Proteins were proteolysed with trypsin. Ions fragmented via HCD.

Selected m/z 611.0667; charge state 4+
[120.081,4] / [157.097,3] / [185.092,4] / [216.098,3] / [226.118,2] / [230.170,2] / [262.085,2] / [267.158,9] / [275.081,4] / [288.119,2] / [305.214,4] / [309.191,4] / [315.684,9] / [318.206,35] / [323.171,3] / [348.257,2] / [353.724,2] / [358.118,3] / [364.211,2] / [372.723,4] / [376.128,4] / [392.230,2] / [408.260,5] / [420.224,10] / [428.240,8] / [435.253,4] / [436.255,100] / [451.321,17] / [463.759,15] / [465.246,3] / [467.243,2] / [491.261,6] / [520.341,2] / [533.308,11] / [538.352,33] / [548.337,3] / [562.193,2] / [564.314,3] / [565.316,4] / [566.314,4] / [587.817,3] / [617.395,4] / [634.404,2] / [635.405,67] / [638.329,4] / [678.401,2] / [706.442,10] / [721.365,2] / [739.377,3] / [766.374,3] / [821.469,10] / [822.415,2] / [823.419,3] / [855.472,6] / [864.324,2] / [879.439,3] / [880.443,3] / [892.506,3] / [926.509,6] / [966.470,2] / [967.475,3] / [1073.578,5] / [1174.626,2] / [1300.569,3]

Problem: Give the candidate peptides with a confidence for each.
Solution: (+304.21)-MPPPQAFTC(+57.02)NTADAPSK(+304.21) 99%

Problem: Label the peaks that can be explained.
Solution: y1 (451.321), y2 (538.352), y3 (635.405), y3++ (318.206), y4 (706.442), y4++ (353.724), y5 (821.469), y6 (892.506), b1 (436.255), b2 (533.308), b5 (855.472), b6 (926.509), b7 (1073.578), b8 (1174.626), y2-H2O (520.341), y3-H2O (617.395), a1 (408.260), int PS-CO (157.097), int PS (185.092), int NT (216.098), int PQ (226.118), int TC(+57.02) (262.085), int C(+57.02)N (275.081), int TAD (288.119), int PPQ (323.171), int TC(+57.02)N-H2O (358.118), int TC(+57.02)N (376.128), int PPPQ (420.224), int PPPQA (491.261), int PPPQAF (638.329), immonium F (120.081), tag ion (305.214)

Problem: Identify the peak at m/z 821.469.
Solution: m/z 821.469 corresponds to y5, i.e. the last 5 residues (DAPSK), charge 1+.

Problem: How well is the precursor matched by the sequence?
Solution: With a calculated m/z of 611.0667, the error comes to 0.0 ppm.